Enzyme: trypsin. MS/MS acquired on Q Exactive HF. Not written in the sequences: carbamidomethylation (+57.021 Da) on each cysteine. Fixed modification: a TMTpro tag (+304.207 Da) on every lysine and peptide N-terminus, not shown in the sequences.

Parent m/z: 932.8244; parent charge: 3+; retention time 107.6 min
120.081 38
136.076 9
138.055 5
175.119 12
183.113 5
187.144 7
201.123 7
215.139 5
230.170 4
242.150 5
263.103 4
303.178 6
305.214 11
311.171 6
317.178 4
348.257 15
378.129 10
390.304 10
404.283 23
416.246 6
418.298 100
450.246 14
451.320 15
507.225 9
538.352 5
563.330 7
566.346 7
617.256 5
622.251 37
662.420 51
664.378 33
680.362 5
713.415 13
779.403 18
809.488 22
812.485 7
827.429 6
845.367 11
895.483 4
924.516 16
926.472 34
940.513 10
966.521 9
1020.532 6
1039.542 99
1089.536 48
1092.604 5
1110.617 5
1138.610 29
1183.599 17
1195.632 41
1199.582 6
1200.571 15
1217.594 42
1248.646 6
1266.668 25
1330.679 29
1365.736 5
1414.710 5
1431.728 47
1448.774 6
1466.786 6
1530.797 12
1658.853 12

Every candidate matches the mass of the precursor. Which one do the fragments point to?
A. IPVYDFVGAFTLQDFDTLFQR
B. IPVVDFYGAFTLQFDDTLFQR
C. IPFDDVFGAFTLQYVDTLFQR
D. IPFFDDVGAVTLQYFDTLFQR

Select D (IPFFDDVGAVTLQYFDTLFQR).

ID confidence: almost certain, 99%
Identified fragments: b1+ (418.298), b6+ (1039.542), b3+ (662.420), y8+ (1089.536), y11+ (1431.728), y9+ (1217.594), b8+ (1195.632), immonium F (120.081), internal PFFDD (622.251), y7+ (926.472), y5+ (664.378), b7+ (1138.610), y10+ (1330.679), b9+ (1266.668), b4+ (809.488), y6+ (779.403), b5+ (924.516), y9-NH3+ (1200.571), y3+ (450.246), y1+ (175.119), y12+ (1530.797), y14+ (1658.853), intact tag (305.214), internal FDD (378.129), a1+ (390.304), immonium Y (136.076), internal PFFD (507.225), y4+ (563.330), internal TL-CO (187.144), internal VT (201.123), b11+ (1466.786), y2+ (303.178), y9-H2O+ (1199.582), b11-H2O+ (1448.774), internal VT-H2O (183.113), y11-NH3+ (1414.710), internal LQ (242.150), b10+ (1365.736), a7+ (1110.617), internal TL (215.139), internal FD (263.103)